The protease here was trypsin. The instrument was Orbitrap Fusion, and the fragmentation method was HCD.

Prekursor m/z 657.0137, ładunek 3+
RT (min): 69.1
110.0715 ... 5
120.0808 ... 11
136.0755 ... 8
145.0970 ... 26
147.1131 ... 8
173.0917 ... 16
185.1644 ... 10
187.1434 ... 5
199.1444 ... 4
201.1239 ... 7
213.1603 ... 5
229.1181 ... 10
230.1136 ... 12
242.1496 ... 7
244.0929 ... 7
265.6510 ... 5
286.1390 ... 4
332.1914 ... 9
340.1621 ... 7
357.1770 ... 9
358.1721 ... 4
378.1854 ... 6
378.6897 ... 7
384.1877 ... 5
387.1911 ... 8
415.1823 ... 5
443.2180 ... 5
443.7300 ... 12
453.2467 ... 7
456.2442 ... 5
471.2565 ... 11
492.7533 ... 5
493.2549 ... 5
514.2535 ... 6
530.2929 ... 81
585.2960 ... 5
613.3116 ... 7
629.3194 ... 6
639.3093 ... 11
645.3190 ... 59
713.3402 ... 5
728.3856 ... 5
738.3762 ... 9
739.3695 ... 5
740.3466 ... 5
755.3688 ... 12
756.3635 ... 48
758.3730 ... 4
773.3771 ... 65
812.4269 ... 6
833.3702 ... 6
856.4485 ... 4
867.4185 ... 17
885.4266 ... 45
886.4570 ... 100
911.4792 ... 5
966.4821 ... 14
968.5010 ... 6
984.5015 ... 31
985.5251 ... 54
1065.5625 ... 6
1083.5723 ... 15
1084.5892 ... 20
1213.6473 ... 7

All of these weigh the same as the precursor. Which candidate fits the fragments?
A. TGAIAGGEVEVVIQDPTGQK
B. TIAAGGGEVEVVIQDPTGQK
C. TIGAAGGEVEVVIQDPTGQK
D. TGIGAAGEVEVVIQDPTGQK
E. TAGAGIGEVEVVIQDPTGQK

(E)
Matched b and y ions per candidate: 17 for A, 16 for B, 16 for C, 16 for D and 19 for E.

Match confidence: firm, 99%
Peak identities: 147.11 y1 | 332.19 y3 | 530.29 y5 | 265.65 y5 2+ | 645.32 y6 | 773.38 y7 | 387.19 y7 2+ | 886.46 y8 | 443.73 y8 2+ | 985.53 y9 | 1084.59 y10 | 1213.65 y11 | 173.09 b2 | 230.11 b3 | 358.17 b5 | 471.26 b6 | 885.43 b10 | 984.50 b11 | 1083.57 b12 | 755.37 y7-H2O | 756.36 y7-NH3 | 378.19 y7-H2O 2+ | 968.50 y9-NH3 | 340.16 b5-H2O | 453.25 b6-H2O | 639.31 b8-H2O | 738.38 b9-H2O | 867.42 b10-H2O | 966.48 b11-H2O | 1065.56 b12-H2O | 145.10 a2 | 185.16 internal VI-CO | 199.14 internal VV | 201.12 internal EV-CO | 213.16 internal VI | 229.12 internal EV | 242.15 internal IQ | 244.09 internal QD | 286.14 internal GEV | 357.18 internal IQD | 384.19 internal PTGQ | 415.18 internal GEVE | 456.24 internal VIQD